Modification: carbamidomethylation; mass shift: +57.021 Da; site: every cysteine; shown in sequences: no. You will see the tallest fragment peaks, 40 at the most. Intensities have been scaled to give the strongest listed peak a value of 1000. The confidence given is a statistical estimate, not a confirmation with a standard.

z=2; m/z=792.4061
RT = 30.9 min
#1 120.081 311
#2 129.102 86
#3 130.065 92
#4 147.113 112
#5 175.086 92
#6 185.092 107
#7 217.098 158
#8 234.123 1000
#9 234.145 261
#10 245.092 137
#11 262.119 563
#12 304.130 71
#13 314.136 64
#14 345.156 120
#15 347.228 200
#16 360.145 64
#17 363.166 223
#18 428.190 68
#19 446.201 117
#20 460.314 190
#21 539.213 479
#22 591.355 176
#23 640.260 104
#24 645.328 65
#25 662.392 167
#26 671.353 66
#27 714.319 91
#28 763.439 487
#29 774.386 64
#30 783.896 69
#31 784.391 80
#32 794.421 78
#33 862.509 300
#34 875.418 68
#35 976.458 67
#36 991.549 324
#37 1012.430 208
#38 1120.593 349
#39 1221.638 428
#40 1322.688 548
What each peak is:
mz,ion
147.113,y1
234.145,y2
347.228,y3
460.314,y4
591.355,y5
662.392,y6
763.439,y7
862.509,y8
991.549,y9
1120.593,y10
1221.638,y11
1322.688,y12
262.119,b2
363.166,b3
129.102,y1-H2O
245.092,b2-NH3
345.156,b3-H2O
446.201,b4-H2O
234.123,a2
783.896,precursor-NH3^2+
304.130,int TAM
120.081,F immonium
784.391,precursor-NH3^2+ isotope
Putative peptide: NFTTEQ(deam)VTAMLLSK (firm, 99%)
PTMs: deamidation on Q6; Molecular formula: C69H114N16O24S; Precursor error: +4.0 ppm; Matched intensity: 77%; Bonds covered: 12 of 13; Observed mass: 1582.798 Da

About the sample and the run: The biological source of the sample is Homo sapiens. Conditions of this sample: run type: fraction series; strain: HEK293; material: cells; fraction: 12. Proteins were proteolysed with trypsin. For these spectra the fragmentation method was HCD.